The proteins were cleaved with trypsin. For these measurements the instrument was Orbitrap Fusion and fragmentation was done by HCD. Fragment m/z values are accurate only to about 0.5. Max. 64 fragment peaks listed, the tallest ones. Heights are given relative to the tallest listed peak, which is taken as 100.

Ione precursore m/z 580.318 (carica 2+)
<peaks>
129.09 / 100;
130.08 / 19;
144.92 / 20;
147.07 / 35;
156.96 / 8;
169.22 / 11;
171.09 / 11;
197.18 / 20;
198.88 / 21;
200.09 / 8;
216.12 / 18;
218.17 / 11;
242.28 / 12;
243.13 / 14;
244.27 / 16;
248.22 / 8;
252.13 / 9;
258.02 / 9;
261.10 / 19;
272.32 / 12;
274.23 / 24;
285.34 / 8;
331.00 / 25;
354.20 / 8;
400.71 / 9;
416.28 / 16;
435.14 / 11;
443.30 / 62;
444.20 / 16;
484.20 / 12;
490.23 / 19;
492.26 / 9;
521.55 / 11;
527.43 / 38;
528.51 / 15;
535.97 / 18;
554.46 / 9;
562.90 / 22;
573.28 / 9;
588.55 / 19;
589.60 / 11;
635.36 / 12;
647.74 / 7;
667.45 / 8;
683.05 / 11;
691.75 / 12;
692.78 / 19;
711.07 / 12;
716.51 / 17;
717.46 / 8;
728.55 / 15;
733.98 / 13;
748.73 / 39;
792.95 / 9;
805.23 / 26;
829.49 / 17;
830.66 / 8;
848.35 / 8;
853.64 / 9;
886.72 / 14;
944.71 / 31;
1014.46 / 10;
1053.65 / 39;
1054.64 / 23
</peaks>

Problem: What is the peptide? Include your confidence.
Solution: TATGLGSKEAPK [98%]

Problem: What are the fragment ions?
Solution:
147.07: y1
244.27: y2
829.49: y8
886.72: y9
274.23: b3
588.55: b7
129.09: y1-H2O
554.46: y5-H2O
416.28: a5
716.51: y7 or b8
830.66: y8+i

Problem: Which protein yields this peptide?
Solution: Protein FAM90A27P (FAM90A27P, A6NNH2), residues 330 to 341.

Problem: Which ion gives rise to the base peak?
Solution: The peak at m/z 129.09 comes from y1-H2O, that is, the last residue (K), charge 1+ after loss of water.